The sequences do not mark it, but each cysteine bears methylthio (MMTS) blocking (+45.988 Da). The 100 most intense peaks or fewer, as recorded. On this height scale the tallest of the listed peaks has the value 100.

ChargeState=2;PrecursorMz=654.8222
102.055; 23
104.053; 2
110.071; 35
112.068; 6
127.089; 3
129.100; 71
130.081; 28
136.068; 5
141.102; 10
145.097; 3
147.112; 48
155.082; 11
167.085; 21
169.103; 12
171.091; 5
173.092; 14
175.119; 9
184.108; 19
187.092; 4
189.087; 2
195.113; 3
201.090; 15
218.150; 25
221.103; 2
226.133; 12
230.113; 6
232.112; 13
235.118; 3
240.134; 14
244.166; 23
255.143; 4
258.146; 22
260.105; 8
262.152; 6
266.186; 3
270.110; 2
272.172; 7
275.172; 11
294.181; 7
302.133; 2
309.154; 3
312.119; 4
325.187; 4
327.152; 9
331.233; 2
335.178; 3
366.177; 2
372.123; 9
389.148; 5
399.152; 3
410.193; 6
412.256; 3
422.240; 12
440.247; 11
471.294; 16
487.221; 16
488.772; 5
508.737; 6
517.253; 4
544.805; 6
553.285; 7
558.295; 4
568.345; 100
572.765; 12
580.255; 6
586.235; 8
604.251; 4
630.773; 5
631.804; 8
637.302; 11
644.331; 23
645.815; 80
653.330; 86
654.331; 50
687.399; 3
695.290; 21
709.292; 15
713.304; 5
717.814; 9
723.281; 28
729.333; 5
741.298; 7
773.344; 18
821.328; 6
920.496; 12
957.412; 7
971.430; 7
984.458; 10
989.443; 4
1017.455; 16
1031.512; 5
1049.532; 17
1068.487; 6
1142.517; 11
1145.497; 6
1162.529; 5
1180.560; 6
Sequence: QMESQHPPVQK
Conf.: firm, 99%
PTMs: none; Formula: C55H89N17O18S; Calculated mass: 1307.6292 Da; Precursor error: +0.5 ppm; Protein: Nuclear pore complex protein Nup153 (NUP153, A0A8V0YGY2); Residues: 355-365; Taxon: Gallus gallus; Measured neutral mass: 1307.630 Da; Stretches of unproven order: S4-Q5, P8-V9
Peak identities:
Imm-E 102.055
Imm-M 104.053
Imm-H 110.071
y1 147.112
internal-PP 195.113
a2 232.112
internal-HP 235.118
y2-NH3 258.146
b2 260.105
y2 275.172
internal-PPV 294.181
internal-PVQ 325.187
b3-NH3 372.123
b3 389.148
internal-PPVQ 422.240
y4 471.294
b9-H2O^2 508.737
y5 568.345
b10-H2O^2 572.765
b5-H2O 586.235
b5 604.251
p-H2O^2 645.815
a6 713.304
b6-H2O 723.281
b6 741.298
b7-NH3 821.328
y8 920.496
b9-NH3 1017.455
y9-H2O 1031.512
y9 1049.532
b10-NH3 1145.497
b10 1162.529
y10 1180.560

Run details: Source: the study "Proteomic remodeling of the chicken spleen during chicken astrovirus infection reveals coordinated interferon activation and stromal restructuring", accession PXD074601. Species of origin: Gallus gallus. Sample conditions: strain: specific-pathogen-free White Leghorn; material: spleen; time: 4 days post-infection. Protease for the digest: trypsin. Instrument used: Q Exactive.